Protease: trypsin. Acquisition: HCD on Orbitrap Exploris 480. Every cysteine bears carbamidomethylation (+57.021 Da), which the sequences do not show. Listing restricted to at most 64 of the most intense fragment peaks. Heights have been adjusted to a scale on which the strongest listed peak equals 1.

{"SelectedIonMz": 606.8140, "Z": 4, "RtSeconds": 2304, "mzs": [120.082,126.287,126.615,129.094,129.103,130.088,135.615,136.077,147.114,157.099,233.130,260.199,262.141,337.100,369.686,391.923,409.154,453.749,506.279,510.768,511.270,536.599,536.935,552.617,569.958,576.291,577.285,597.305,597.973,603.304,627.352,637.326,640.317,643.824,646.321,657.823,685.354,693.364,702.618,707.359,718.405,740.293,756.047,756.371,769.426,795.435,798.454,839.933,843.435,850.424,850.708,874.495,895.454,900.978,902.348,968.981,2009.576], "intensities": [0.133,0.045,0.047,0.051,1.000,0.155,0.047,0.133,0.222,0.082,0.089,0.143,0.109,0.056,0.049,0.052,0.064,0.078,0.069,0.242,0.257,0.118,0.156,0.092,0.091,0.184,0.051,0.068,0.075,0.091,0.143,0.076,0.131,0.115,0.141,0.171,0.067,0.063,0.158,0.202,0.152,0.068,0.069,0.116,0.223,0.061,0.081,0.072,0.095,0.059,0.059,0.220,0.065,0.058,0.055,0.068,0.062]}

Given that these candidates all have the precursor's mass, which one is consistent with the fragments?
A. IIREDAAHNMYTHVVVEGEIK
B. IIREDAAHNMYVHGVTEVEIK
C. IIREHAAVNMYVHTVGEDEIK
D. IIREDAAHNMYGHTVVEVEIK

Chosen: B (IIREDAAHNMYVHGVTEVEIK).

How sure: confident, 99%
Fragment matches: {"129.103": "y1-H2O", "130.088": "y1-NH3", "136.077": "Y immonium", "147.114": "y1", "157.099": "int. GV", "260.199": "y2", "453.749": "b8^2", "506.279": "y9^2", "510.768": "b9^2", "511.270": "b9^2 13C", "536.599": "b14^3", "536.935": "b14^3 13C", "552.617": "y14^3", "576.291": "b10^2", "603.304": "b16^3", "627.352": "b5", "646.321": "b17^3", "657.823": "b11^2", "707.359": "b12^2", "718.405": "y6", "769.426": "b7", "874.495": "y8", "895.454": "b16-H2O^2", "968.981": "b17^2"}